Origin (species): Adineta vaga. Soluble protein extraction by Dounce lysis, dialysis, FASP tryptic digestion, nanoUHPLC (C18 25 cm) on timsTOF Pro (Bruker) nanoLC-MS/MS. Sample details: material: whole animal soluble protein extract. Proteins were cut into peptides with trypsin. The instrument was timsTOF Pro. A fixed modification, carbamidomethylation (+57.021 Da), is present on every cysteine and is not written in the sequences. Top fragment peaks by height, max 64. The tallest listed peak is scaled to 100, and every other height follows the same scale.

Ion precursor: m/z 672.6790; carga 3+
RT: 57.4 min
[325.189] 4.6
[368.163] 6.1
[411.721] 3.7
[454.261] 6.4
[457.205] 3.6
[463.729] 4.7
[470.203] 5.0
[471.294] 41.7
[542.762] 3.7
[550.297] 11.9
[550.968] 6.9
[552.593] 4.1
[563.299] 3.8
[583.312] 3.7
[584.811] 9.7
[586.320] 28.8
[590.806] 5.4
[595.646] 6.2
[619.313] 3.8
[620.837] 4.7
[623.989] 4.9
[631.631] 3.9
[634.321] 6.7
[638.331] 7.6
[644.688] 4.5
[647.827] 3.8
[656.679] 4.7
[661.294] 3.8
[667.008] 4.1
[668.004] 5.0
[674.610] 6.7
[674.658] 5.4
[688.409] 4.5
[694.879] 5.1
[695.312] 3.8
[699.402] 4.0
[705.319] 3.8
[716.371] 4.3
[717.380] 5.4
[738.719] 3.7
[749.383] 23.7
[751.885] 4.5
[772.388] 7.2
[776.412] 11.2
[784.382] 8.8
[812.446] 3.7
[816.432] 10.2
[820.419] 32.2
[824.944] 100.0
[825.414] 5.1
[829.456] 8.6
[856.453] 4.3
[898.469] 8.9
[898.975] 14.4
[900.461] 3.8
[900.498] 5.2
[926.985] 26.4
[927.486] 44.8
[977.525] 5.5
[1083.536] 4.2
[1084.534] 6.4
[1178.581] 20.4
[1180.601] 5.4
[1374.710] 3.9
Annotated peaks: 471.294: y4, 586.320: y5 +D, 749.383: y6 +Y, 820.419: y7 +A, 694.879: y12(2+), 776.412: y13(2+) +Y, 824.944: y14(2+) +P, 550.297: y14(3+), 898.469: y15(2+) +F, 926.985: y16(2+) +G, 368.163: b3 +YGF, 784.382: b6 +PYR, 1083.536: b9 +PTT, 634.321: b11(2+) +LA, 454.261: y4-NH3, 816.432: y14-NH3(2+), 1178.581: b10-H2O, 667.008: precursor-NH3(3+), 325.189: internal PVQ, 716.371: internal PYRPTT, 898.975: y15(2+) iso1, 927.486: y16(2+) iso1
Candidate: YGFPYRPTTLAYDPVQK 99%
Calculated mass: 2015.0153 Da
Cleavages seen: 11 of 16